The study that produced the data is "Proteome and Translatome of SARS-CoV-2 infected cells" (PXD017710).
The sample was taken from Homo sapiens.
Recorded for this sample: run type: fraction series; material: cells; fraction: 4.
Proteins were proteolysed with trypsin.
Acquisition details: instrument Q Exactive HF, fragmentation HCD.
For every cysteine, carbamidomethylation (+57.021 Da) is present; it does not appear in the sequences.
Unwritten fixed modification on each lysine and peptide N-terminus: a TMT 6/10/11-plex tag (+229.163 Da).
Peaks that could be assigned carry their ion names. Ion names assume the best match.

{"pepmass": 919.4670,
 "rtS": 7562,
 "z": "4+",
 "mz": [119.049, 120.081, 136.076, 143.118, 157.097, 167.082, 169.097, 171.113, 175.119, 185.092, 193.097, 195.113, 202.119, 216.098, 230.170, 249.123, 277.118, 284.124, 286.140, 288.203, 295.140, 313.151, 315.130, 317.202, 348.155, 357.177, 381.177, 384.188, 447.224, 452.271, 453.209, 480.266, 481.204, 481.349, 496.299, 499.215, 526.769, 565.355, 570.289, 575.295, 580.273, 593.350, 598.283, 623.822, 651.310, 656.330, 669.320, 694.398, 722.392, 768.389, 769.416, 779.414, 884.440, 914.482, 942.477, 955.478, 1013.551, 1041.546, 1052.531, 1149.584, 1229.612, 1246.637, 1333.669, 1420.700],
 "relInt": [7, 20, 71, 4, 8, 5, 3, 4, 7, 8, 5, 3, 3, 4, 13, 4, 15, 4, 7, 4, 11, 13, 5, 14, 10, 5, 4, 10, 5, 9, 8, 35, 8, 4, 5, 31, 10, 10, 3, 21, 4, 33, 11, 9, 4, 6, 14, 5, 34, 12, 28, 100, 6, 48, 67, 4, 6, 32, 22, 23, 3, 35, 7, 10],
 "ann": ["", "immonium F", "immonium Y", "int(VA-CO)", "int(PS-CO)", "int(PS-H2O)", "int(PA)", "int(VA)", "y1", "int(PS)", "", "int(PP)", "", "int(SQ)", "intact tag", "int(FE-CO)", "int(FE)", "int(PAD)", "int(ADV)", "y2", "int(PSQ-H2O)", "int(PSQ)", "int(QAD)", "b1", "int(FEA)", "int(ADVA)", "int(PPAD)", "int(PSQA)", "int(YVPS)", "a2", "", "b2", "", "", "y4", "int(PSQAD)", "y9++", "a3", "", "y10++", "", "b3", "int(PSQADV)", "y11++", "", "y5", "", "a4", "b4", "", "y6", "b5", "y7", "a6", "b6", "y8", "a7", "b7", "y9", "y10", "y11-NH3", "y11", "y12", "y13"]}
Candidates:
- SYIEGYVPSQADVAVFEAVSSPPPADLCHALR (prob. 0.99)
Modifications: only the fixed ones
Chemical formula: C162[13C]4H253N40[15N]O51S
From protein: Elongation factor 1-beta (EEF1B2, P24534)
Taxon: Homo sapiens
Observed mass: 3673.839 Da
Order not shown by the fragments: P8-V19, H29-A30